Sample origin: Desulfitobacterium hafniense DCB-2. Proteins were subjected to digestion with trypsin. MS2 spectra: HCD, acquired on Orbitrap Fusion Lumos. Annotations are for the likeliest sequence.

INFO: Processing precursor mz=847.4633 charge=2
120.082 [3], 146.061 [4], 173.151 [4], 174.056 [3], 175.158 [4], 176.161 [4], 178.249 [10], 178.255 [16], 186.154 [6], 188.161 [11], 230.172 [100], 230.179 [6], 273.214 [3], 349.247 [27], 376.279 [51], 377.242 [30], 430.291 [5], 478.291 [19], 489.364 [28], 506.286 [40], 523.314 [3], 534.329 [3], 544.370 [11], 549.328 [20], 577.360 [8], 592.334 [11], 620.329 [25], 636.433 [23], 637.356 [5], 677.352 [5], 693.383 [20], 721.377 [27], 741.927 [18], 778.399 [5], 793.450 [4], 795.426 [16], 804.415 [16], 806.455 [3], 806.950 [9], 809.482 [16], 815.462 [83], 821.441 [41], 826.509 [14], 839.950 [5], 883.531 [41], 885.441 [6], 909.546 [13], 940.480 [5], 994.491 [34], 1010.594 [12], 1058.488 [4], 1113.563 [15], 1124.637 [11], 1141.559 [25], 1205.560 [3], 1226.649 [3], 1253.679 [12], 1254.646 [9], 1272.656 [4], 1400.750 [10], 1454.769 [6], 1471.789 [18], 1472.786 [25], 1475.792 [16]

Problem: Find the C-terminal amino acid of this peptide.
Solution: Lysine, K.

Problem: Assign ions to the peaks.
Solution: {"376.28": "y1+ +K(tmt)", "489.36": "y2+ +L", "636.43": "y3+ +F", "826.51": "y4+ +W(kyn)", "377.24": "b1+ +(tmt)-F", "506.29": "b2+ +E", "620.33": "b3+ +N", "721.38": "b4+ +T", "1058.49": "b6+ +M(ox)W(kyn)", "1205.56": "b7+ +F", "809.48": "y4-NH3+", "909.55": "y5-CH4SO+", "1010.59": "y6-CH4SO+", "1124.64": "y7-CH4SO+", "1253.68": "y8-CH4SO+", "804.42": "b5-CH4SO+", "994.49": "b6-CH4SO+", "1141.56": "b7-CH4SO+", "1254.65": "b8-CH4SO+", "349.25": "a1+", "478.29": "a2+", "592.33": "a3+", "693.38": "a4+", "815.46": "parent-CH4SO++", "120.08": "Imm-F", "230.17": "intact tag"}

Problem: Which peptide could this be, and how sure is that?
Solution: (tmt)-FENTM(ox)W(kyn)FLK(tmt) (90%)

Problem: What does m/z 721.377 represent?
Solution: Ion b4+ is the peak at m/z 721.377: the first 4 residues (FENT), charge 1+.

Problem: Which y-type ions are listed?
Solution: y1, y2, y3 and y4.